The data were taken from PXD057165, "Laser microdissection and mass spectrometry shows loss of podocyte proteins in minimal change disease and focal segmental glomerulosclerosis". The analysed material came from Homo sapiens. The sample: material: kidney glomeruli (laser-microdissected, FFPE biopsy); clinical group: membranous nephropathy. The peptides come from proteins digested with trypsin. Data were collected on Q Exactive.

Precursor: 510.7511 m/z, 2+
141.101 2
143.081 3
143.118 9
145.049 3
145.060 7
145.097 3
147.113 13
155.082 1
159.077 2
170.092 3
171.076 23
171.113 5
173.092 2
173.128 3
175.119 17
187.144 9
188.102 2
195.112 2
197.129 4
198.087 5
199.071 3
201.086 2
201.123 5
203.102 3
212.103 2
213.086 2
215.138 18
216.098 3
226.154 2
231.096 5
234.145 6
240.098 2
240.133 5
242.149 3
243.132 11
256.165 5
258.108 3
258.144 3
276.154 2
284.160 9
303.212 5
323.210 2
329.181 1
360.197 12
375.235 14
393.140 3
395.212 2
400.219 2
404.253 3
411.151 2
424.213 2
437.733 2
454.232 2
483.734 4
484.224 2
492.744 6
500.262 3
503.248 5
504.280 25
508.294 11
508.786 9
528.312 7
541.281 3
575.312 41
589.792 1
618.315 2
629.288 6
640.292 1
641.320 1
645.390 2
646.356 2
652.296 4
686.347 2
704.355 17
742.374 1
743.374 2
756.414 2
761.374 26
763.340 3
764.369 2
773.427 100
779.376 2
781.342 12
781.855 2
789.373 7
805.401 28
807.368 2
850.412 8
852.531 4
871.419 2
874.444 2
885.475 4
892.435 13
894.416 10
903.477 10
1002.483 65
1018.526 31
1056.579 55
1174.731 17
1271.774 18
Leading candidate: QSTEAESIR 0.99
Formula: C40H69N13O18
Calculated monoisotopic mass: 1019.4884 Da
From protein: Capping protein-inhibiting regulator of actin dynamics (CRACD, Q6ZU35)
Location: 738-746
Observed mass: 1019.488 Da
Residues whose order the peaks leave open: S7-I8
Explained peaks: 175.12 -> y1, 188.10 -> a2, 198.09 -> b2-H2O, 199.07 -> b2-NH3, 216.10 -> b2, 375.24 -> y3, 504.28 -> y4, 575.31 -> y5, 686.35 -> y6-H2O, 704.36 -> y6, 805.40 -> y7, 892.44 -> y8